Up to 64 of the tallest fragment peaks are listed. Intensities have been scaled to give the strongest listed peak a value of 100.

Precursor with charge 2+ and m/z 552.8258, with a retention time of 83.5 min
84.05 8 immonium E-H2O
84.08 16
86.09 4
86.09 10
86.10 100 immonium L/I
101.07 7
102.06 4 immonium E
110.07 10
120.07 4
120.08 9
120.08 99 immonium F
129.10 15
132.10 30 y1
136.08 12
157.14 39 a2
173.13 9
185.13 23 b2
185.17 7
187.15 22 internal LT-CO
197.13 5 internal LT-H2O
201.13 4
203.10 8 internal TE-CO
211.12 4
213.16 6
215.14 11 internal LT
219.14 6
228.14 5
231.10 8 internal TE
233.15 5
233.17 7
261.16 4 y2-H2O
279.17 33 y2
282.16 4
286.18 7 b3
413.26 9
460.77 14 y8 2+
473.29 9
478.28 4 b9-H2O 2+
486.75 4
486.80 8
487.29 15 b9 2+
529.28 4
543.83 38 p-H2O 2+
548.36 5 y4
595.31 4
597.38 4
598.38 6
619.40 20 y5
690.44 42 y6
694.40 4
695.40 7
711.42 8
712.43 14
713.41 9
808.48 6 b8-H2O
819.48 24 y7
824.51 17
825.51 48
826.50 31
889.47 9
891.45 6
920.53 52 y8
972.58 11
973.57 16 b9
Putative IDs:
1. ALTEAARLFL	0.99
Formula: C51H85N13O14
Theoretical neutral mass: 1103.6339 Da
Precursor mass error: +2.9 ppm
Share of listed intensity explained: 64%
Bonds covered: 7 of 9
Residues the ladder does not order: A1-L2, R7-L8

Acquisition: Sample species: Homo sapiens. Sample conditions: run type: fraction series; strain: SK-N-MC expressing HLA-A*02:01; material: cells; health: Ewing sarcoma; treatment: interferon gamma; dose: 100 IU/mL; time: 24 h; extract: HLA class I peptides (bb7.2 immunoprecipitation); fraction: 3. Digestion: none; peptides measured without protease treatment. Instrument = Orbitrap Fusion; fragmentation = HCD.